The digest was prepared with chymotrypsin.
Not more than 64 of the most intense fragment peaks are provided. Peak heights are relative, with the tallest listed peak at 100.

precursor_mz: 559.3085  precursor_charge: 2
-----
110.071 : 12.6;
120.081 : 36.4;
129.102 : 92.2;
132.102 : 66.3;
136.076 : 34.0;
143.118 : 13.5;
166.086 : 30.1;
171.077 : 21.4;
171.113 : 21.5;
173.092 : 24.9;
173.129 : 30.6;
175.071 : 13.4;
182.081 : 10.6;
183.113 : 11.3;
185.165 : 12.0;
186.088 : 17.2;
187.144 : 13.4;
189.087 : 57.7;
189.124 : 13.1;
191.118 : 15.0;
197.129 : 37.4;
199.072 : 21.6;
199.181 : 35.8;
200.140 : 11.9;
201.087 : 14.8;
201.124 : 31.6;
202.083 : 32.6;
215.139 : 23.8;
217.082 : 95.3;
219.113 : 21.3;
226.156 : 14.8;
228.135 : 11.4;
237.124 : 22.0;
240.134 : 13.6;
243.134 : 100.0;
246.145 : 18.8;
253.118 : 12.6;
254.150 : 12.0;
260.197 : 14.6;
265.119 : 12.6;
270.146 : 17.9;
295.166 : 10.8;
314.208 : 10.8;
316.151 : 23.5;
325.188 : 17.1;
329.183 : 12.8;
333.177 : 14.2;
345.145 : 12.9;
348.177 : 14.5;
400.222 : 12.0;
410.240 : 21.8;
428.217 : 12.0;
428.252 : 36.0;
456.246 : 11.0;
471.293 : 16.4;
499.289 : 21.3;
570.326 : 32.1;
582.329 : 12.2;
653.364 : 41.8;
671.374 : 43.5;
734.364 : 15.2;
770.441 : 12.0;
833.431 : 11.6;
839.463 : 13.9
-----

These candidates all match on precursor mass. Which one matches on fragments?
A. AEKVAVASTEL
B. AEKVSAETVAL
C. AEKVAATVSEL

AEKVAATVSEL, option C. b and y ions matched: 5 for A, 4 for B and 9 for C.

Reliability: almost certain
Assignments:
132.102 y1 +L
348.177 y3 +SE
201.087 b2 +AE
329.183 b3 +K
428.252 b4 +V
499.289 b5 +A
570.326 b6 +A
671.374 b7 +T
770.441 b8 +V
243.134 y2-18
410.240 b4-18
653.364 b7-18
839.463 b9-18
173.092 a2
471.293 a5
316.151 int VSE